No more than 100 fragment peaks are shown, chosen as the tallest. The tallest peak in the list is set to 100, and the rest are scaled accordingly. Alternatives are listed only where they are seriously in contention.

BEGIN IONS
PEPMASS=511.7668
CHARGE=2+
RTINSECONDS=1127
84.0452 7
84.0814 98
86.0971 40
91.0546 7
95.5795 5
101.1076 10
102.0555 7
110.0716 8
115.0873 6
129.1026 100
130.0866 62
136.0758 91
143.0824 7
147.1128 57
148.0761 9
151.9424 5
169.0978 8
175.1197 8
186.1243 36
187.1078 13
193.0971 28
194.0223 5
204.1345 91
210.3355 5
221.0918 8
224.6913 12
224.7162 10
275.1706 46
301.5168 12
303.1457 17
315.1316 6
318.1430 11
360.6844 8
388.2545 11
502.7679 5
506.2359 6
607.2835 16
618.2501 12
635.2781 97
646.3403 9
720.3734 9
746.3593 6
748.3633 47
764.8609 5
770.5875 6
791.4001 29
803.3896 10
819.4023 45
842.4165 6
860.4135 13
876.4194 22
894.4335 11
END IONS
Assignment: (+57.02)-YREEIAGK (strong, 90%)
Calculated mass: 1021.5193 Da
Precursor mass error: -0.2 ppm
Explained intensity: 83%
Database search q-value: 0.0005
Protein match: Large ribosomal subunit protein uL5 (rplE, A0ABY6IA52)
Protein's organism: Streptomyces peucetius
Precursor neutral mass: 1021.519 Da
Ions assigned: 129.10 is y1-H2O, 84.08 is K-NH3 immonium, 635.28 is b4, 204.13 is y2, 136.08 is Y immonium, 130.09 is y1-NH3, 147.11 is y1, 748.36 is b5, 275.17 is y3, 819.40 is b6, 86.10 is L/I immonium, 186.12 is y2-H2O, 791.40 is a6, 193.10 is a1, 876.42 is b7, 607.28 is a4, 187.11 is y2-NH3, 618.25 is b4-NH3, 388.25 is y4, 318.14 is b4++, 101.11 is K immonium, 646.34 is y6, 221.09 is b1, 84.05 is E-H2O immonium, 102.06 is E immonium, 506.24 is b3

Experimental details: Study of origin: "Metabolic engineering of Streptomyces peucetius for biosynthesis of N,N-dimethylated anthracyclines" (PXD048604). organism=Streptomyces peucetius subsp. caesius. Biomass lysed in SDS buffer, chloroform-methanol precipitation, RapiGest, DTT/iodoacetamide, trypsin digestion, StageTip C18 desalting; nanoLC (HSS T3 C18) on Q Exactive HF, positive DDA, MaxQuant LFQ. The peptides result from digestion with trypsin. Spectra were recorded on Q Exactive HF using HCD fragmentation.